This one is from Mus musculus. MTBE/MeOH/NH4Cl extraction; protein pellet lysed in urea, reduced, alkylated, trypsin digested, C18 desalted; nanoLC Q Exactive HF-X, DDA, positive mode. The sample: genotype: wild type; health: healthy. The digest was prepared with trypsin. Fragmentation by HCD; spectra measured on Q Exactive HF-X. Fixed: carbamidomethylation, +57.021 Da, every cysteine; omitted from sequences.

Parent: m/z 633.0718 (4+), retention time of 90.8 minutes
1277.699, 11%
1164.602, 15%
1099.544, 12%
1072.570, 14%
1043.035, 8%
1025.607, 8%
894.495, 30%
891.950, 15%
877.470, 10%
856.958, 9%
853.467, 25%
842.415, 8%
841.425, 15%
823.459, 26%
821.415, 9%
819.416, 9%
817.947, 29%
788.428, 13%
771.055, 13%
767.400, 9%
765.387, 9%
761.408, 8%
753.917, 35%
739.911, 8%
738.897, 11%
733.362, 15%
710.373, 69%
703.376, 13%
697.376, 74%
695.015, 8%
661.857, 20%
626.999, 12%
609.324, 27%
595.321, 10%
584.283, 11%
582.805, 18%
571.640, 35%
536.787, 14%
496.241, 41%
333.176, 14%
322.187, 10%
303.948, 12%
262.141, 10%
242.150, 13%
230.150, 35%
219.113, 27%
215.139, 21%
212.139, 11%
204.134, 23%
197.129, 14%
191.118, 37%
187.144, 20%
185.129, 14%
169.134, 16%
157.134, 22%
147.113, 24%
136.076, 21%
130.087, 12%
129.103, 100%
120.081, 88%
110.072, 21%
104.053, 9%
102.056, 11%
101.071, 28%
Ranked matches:
  FAIDSNQLHQLWEKDQLNMAK, 90%
Molecular formula: C112H173N31O34S
Calculated monoisotopic mass: 2528.2482 Da
Share of listed intensity explained: 32%
Bond coverage: 6 of 20
From protein: Phosphatidylinositol 4,5-bisphosphate 5-phosphatase A (Inpp5j, P59644)
Position in protein: 615-635
Precursor neutral mass: 2528.258 Da
Order not fixed by the main ion series: F1-A2, S5-Q7, L8-K14, D15-A20
Interpreted peaks: y1 at 147.11; y7 at 819.42; y14^2+ at 877.47; y17^3+ at 695.02; y18^2+ at 1099.54; y18^3+ at 733.36; y19^3+ at 771.06; b2 at 219.11; y1-H2O at 129.10; y1-NH3 at 130.09; a2 at 191.12; imm(Q) at 101.07; imm(E) at 102.06; imm(M) at 104.05; imm(H) at 110.07; imm(F) at 120.08
Looks chimeric with: TKPVTGNLRPEEALQALTIYEGK (4+, m/z 632.85): y2 at 204.13; b2 at 230.15; y3 at 333.18; y4 at 496.24; y5 at 609.32; y6 at 710.37; y7 at 823.46; y8 at 894.50